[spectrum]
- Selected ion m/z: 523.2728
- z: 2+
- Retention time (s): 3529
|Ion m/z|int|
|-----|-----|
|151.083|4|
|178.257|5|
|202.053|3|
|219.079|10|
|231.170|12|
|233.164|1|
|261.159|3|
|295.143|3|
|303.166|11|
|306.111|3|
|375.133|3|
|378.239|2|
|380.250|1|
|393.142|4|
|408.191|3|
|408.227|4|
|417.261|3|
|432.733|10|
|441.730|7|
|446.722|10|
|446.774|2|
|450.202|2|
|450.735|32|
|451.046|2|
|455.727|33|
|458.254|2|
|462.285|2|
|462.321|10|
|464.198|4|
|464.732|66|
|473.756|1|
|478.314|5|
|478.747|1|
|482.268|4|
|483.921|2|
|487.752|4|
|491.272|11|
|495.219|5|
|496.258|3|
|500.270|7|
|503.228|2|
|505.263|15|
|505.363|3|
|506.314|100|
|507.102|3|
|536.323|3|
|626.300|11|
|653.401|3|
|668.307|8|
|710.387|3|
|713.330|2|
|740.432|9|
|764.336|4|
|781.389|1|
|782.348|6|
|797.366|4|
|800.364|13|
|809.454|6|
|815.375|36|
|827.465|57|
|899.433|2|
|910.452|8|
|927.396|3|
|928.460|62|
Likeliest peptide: AM[+15.9949]SSKFFLV - firm
Modifications: oxidation on M2 | Chemical formula: C49H76N10O13S | Precursor error: -0.3 ppm | Backbone bonds with an ion: 7 of 8 | Protein: Protein Wnt-5a (WNT5A, P41221) | Protein positions: 20-28 | Protein's organism: Homo sapiens | Stretches of unproven order: K5-F6
Annotated peaks:
| m/z | ion |
|---|---|
| 219.08 | b2 |
| 231.17 | y2 |
| 233.16 | internal-FL-CO |
| 261.16 | internal-FL |
| 295.14 | internal-FF |
| 303.17 | internal-SSK |
| 306.11 | b3 |
| 375.13 | b4-H2O |
| 378.24 | y3 |
| 393.14 | b4 |
| 408.19 | b7^2+ |
| 408.23 | internal-FFL |
| 450.20 | internal-M[+15.9949]SSK |
| 455.73 | b8-H2O^2+ |
| 464.73 | b8^2+ |
| 478.75 | y8-H2O^2+ |
| 487.75 | y8^2+ |
| 491.27 | p-CH4SO^2+ |
| 503.23 | b5-H2O |
| 536.32 | internal-KFFL |
| 653.40 | y5 |
| 668.31 | b6 |
| 740.43 | y6 |
| 797.37 | b7-H2O |
| 809.45 | y7-H2O |
| 815.38 | b7 |
| 827.47 | y7 |
| 910.45 | b8-H2O |
| 928.46 | b8 |

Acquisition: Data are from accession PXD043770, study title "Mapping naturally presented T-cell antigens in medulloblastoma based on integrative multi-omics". The sample material stems from Homo sapiens. Sample conditions: material: brain tumor tissue; clinical group: medulloblastoma; extract: HLA class I immunoprecipitation (W6/32). The samples were not digested with a protease. Mass spectrometer: Orbitrap Fusion Lumos. Fragmentation method: CID.